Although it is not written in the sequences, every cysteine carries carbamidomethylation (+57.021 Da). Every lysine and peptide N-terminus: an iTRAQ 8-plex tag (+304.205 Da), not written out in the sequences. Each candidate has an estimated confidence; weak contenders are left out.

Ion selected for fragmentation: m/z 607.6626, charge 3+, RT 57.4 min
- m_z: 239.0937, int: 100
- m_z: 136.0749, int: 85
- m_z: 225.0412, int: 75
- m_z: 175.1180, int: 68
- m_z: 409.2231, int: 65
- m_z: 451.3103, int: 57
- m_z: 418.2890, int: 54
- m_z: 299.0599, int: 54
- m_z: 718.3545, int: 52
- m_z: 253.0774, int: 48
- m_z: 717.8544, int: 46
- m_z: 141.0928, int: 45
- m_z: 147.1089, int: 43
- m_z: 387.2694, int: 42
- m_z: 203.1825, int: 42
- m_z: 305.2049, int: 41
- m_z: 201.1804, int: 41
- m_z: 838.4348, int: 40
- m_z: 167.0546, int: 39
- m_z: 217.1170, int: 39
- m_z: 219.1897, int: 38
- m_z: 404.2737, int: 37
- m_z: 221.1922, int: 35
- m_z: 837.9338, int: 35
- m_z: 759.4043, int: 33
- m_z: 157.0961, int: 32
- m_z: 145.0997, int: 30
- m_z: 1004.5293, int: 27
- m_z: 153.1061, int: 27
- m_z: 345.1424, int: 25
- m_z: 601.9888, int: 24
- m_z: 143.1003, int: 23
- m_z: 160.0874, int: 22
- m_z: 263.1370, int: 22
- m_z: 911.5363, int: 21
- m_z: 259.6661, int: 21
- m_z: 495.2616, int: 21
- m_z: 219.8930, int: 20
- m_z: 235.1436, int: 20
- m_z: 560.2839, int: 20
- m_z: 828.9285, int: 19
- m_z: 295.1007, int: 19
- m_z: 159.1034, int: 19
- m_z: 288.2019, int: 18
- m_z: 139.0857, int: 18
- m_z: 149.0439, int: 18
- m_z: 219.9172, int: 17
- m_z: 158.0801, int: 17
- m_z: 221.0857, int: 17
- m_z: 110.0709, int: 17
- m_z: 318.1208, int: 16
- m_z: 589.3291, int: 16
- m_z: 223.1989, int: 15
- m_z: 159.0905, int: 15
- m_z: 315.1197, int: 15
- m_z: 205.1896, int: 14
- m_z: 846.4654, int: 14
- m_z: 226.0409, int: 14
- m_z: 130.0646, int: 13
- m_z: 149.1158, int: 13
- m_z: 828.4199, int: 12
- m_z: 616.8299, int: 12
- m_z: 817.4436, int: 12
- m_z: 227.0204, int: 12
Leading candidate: GRPSDSASGISDVLR
How sure: very strong, 99%
Error: -1.9 ppm
Share of listed intensity explained: 22%
Precursor neutral mass: 1819.966 Da
Peptide ends: one end was not made by the enzyme
Residues the ladder does not order: G1-R2, P3-D5, S6-A7, S8-G9, S11-D12
What each peak is: 175.1180 y_1 | 288.2019 y_2 | 387.2694 y_3 | 589.3291 y_5 | 846.4654 y_8 | 1004.5293 y_10 | 259.6661 b_2(2+) | 817.4436 b_5 | 409.2231 b_5(2+) | 560.2839 b_9(2+) | 616.8299 b_10(2+) | 717.8544 b_12(2+) | 601.9888 precursor-17(3+) | 718.3545 b_12(2+) isotope

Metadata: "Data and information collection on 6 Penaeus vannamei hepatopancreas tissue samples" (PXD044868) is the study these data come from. Species sampled: Penaeus vannamei. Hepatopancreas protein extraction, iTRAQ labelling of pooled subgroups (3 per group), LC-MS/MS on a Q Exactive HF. Sample conditions: material: hepatopancreas; treatment: white spot syndrome virus infection; time: 12 h post infection. The sample was digested using trypsin. The spectra were recorded on Q Exactive HF.